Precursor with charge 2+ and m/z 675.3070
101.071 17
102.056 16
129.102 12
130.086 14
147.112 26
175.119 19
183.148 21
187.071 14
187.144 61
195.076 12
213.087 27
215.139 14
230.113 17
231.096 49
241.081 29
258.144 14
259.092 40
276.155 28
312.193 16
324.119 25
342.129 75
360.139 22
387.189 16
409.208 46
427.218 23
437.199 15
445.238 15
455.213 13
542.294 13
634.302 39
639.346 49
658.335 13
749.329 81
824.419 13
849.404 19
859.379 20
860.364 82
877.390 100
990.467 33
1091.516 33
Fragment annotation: 101.071 Imm-Q, 102.056 a1, 129.102 y1-H2O, 130.086 y1-NH3, 147.112 y1, 187.144 TI-CO internal, 215.139 TI internal, 230.113 TQ internal, 231.096 a2, 241.081 b2-H2O, 258.144 y2-H2O, 259.092 b2, 276.155 y2, 342.129 b3-H2O, 360.139 b3, 387.189 y3-H2O, 455.213 b4-H2O, 634.302 y5, 749.329 y6, 859.379 y7-H2O, 860.364 y7-NH3, 877.390 y7, 990.467 y8, 1091.516 y9
Rank 1: EETIQDTQEEK
Probability: 99%
Chemical formula: C54H88N14O26; Bond coverage: 7 of 10; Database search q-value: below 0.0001; Protein match: Band 4.1-like protein 2 (Epb41l2, O70318); Residues: 167-177; Species: Mus musculus; Residues whose order the peaks leave open: T7-E9

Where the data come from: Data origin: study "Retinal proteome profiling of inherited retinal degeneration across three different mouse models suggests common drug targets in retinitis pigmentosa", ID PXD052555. The sample was sourced from Mus musculus. The sample: material: retina; genotype: wild type; health: healthy; time: postnatal day 38; setting: dark rearing to postnatal day 28, then cyclic light rearing for 9 days; sex: male. Digestion enzyme: trypsin. Run on Q Exactive, fragmented with HCD.